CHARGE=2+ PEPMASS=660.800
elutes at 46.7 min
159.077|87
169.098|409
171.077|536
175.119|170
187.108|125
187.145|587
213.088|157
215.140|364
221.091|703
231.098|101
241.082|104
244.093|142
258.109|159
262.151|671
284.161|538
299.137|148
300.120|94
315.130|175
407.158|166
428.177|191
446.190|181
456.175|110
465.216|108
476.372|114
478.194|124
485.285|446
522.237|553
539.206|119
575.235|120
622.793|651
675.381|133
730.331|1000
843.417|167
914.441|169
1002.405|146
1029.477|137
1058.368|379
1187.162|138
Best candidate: YGADAIAHGC[Carbamidomethyl]TGK
Certainty: 0.99
PTMs: carbamidomethylation on C10; Molecular formula: C55H85N17O19S; Calculated monoisotopic mass: 1319.5928 Da; Matched intensity: 36%; Bond coverage: 7 of 12; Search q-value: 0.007; Neutral mass: 1319.585 Da
Annotated peaks: 730.331 y7, 221.091 b2, 522.237 y5, 315.130 internal GADA, 914.441 y9, 843.417 y8, 407.158 b4, 258.109 internal ADA, 244.093 internal GAD, 1029.477 y10, 187.108 y2-NH3, 478.194 b5, 465.216 y4

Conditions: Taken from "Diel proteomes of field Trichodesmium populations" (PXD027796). The sample: organism: Trichodesmium; material: colonies of mixed morphology; setting: open ocean surface, subtropical Atlantic; extract: SDS protein extract, tryptic digest. Cleavage enzyme: trypsin. The mass spectrometer was Q Exactive HF.